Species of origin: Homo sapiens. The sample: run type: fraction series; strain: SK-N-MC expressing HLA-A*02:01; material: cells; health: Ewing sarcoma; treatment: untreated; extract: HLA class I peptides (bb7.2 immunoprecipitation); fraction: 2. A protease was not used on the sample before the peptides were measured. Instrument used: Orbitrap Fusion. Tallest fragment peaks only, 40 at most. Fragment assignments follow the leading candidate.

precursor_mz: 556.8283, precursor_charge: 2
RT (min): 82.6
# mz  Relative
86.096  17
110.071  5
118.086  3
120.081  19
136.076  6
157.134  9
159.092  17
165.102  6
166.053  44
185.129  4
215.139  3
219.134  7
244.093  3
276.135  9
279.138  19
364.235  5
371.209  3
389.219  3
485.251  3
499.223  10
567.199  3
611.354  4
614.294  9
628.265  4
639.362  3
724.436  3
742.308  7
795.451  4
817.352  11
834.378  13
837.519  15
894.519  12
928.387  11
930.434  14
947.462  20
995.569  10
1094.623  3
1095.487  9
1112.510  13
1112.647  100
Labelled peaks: imm L/I 86.096, imm H 110.071, y1 118.086, imm F 120.081, y2 219.134, b2 276.135, internal LLH 364.235, b3-18 371.209, b3 389.219, y6 611.354, b5 639.362, y7 724.436, b7 795.451, y8 837.519, b8 894.519, b9 995.569, precursor 1112.647
Putative peptide: FQLLHVGVTV, firm, 99%
Bonds covered: 7 of 9; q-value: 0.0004; From protein: Centrosomal protein of 97 kDa (CEP97, Q8IW35); Residues: 856-865; Order not shown by the fragments: F1-Q2, V6-G7
Apparently also in the isolation window: ALWNEGYIM[Oxidation] [z=2] - y1 166.053, b2 185.129, y2 279.138, b4 485.251, y4 499.223, b5 614.294, y5 628.265, y6 742.308, b7 834.378, y7 928.387, b8 947.462